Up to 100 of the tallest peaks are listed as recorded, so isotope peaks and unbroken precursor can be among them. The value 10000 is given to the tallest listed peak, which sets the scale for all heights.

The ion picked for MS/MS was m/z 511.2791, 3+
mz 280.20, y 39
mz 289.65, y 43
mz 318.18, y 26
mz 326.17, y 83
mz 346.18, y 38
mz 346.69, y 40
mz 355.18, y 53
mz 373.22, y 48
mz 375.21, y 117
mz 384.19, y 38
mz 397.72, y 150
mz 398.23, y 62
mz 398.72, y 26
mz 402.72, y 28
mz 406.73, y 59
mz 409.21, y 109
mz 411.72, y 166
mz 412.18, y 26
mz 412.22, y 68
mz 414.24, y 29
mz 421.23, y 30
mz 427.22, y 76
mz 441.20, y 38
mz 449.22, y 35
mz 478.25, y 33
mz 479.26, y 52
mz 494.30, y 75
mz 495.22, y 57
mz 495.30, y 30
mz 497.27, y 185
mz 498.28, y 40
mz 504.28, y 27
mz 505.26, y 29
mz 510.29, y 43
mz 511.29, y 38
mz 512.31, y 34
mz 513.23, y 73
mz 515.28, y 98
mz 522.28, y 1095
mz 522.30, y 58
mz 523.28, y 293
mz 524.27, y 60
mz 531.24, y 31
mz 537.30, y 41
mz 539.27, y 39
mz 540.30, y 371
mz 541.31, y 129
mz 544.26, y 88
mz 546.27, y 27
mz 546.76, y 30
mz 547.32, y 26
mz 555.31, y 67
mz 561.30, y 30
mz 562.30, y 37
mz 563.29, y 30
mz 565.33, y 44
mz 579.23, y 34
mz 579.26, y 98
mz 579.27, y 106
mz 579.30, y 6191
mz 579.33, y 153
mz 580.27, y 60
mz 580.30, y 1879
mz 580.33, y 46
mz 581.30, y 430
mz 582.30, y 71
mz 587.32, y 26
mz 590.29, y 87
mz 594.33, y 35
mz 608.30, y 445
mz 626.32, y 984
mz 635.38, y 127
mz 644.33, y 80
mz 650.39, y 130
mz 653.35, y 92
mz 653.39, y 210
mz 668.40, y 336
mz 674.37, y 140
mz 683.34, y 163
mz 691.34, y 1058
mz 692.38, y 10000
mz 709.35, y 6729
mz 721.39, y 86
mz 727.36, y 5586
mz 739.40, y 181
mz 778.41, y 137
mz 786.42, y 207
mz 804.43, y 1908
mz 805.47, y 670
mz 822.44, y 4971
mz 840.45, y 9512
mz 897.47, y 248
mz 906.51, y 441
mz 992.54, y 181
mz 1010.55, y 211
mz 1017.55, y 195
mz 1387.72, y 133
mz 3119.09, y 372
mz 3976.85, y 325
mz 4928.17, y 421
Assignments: y3+ +MPK (375.21); y4+ +F (522.28); y5+ +G (579.30); y6+ +I (692.38); y6++ (346.69); y7+ +L (805.47); y8+ +T (906.51); b5+ (497.27); b6+ +E (626.32); b7+ +T (727.36); b8+ +L (840.45); b10+ +IG (1010.55); b5-H2O+ (479.26); b6-H2O+ (608.30); b7-H2O+ (709.35); b7-H2O++ (355.18); b8-H2O+ (822.44); b8-H2O++ (411.72); b10-H2O+ (992.54); int. IGF (318.18); int. PVE (326.17); int. PVET (427.22); int. IGFM (449.22); int. PVETL (540.30); int. PVETLI (653.39); b8-H2O++ isotope (412.22); b5+ isotope (498.28); y4+ isotope (523.28); int. PVETL isotope (541.31); y5+ isotope (580.30); y5+ 2nd isotope (581.30)
Ranked matches:
1) DGKPVETLIGFMPK: near certain, 99%
Molecular formula: C70H114N16O20S
Theoretical neutral mass: 1530.8116 Da
Error: +2.5 ppm
Intensity explained: 85%
Protein match: Thioredoxin (trxA, Q186P6)
Residues: 81-94
Observed mass: 1530.815 Da

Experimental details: The specimen is from Clostridioides difficile 630. Sample conditions: strain: 630; method: 15N metabolic labelling; ZIC-HILIC fractionation; nanoLC FT-ICR MS/MS. The protease here was trypsin.